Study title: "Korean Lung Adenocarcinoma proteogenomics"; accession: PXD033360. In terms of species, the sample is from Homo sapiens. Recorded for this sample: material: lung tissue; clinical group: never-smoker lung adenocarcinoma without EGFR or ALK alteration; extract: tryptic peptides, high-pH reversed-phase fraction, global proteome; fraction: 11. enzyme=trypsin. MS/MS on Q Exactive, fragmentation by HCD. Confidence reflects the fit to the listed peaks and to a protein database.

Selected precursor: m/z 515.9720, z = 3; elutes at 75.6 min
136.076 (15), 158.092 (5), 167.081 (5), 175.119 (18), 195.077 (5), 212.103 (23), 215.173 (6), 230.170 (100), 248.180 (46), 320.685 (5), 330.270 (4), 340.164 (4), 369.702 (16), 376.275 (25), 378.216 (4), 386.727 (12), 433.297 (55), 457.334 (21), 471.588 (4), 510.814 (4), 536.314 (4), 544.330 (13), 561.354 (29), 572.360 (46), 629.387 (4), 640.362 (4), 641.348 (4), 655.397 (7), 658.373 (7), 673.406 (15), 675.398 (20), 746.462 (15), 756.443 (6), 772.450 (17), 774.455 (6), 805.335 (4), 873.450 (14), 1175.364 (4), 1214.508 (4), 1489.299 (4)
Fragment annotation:
376.275	y1
433.297	y2
561.354	y3
675.398	y4
772.450	y5
386.727	y5^2+
457.334	b2
572.360	b3
673.406	b4
774.455	b5
544.330	y3-NH3
658.373	y4-NH3
378.216	y5-NH3^2+
655.397	b4-H2O
756.443	b5-H2O
330.270	a1
746.462	a5
212.103	int. PN
340.164	int. PNQ
230.170	cleaved tag
Top candidate: K(tmt)VDTTPNQGK(tmt)
Probability correct: 80%
Other possibilities: (tmt)-KVDTTPNQGK(tmt) - 20%
Too few site-determining ions to place the modification firmly.
Protein: Ribosome-binding protein 1 (RRBP1, Q9P2E9)
Protein positions: 271-280
Taxon: Homo sapiens
Neutral mass: 1544.894 Da